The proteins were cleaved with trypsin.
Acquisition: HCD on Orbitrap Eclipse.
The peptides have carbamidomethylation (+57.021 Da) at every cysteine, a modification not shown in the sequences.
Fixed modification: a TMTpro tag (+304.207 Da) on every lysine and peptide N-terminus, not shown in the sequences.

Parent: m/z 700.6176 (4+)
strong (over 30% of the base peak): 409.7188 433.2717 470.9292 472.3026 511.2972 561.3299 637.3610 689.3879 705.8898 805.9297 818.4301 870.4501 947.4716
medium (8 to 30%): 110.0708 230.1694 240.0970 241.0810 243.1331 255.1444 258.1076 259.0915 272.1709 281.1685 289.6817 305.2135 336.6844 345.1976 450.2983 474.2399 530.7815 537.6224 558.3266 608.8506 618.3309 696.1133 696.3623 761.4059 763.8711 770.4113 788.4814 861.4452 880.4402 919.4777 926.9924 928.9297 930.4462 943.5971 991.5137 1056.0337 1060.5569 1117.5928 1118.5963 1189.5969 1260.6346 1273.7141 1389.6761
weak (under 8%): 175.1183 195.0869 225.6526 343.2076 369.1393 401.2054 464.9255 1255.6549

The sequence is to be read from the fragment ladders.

Since the precursor at m/z 700.6176 has charge 4+, its neutral mass is 2798.441 Da.

Starting from water plus a proton (19.018), the y series reads from the C-terminus:
y1 175.1183: +156.1005 = R
y2 272.1709: +97.0526 = P
y3 343.2076: +71.0367 = A
y5 511.2972: +168.0896 = a mass that would fit A + P
y6 943.5971: +432.2999 = K(+304.21)
y 1273.7141: +330.1170 = unidentified residues
Mass difference, last y ion to MH+: 1525.73 = unidentified residues

The b series is read from the N-terminus and starts from a proton (1.007):
b1 433.2717: +432.2644 = Q with the terminal +304.21
b2 561.3299: +128.0582 = Q
b3 689.3879: +128.0580 = Q
b4 818.4301: +129.0422 = E
b5 947.4716: +129.0415 = E
b6 1060.5569: +113.0853 = L/I
b7 1189.5969: +129.0400 = E
b8 1260.6346: +71.0377 = A
b9 1389.6761: +129.0415 = E

The complement of y 1273.7141 lies 137.07 from b 1389.6761: H

Sequence with mass gaps: QQQEELEAEH{330.1170}K{168.0896}APR. I and L are not distinguished.

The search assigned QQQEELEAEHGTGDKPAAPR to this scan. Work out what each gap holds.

GTGD accounts for the 330.1170 gap (calc. 330.118).
PA accounts for the 168.0896 gap (calc. 168.090).
The whole peptide comes to 2798.444 Da, against 2798.441 measured.

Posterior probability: 99%
Peak labels: 110.0708: imm H; 175.1183: y1; 195.0869: int. HG; 240.0970: int. QE-H2O; 241.0810: int. EE-H2O; 243.1331: int. EL; 255.1444: y2-NH3; 258.1076: int. QE; 259.0915: int. EE; 272.1709: y2; 305.2135: tag ion; 343.2076: y3; 433.2717: b1; 470.9292: y11(3+); 472.3026: y6(2+); 511.2972: y5; 537.6224: y13(3+); 558.3266: y8(2+); 561.3299: b2; 608.8506: y9(2+); 618.3309: y15(3+); 637.3610: y10(2+); 689.3879: b3; 696.1133: p-H2O(4+); 696.3623: p-NH3(4+); 705.8898: y11(2+); 761.4059: y12-H2O(2+); 763.8711: b10(2+); 770.4113: y12(2+); 805.9297: y13(2+); 818.4301: b4; 861.4452: y14-H2O(2+); 870.4501: y14(2+); 919.4777: a5; 926.9924: y15(2+); 928.9297: b14(2+); 930.4462: b5-NH3; 943.5971: y6; 947.4716: b5; 991.5137: y16(2+); 1056.0337: y17(2+); 1060.5569: b6; 1189.5969: b7; 1260.6346: b8; 1273.7141: y10; 1389.6761: b9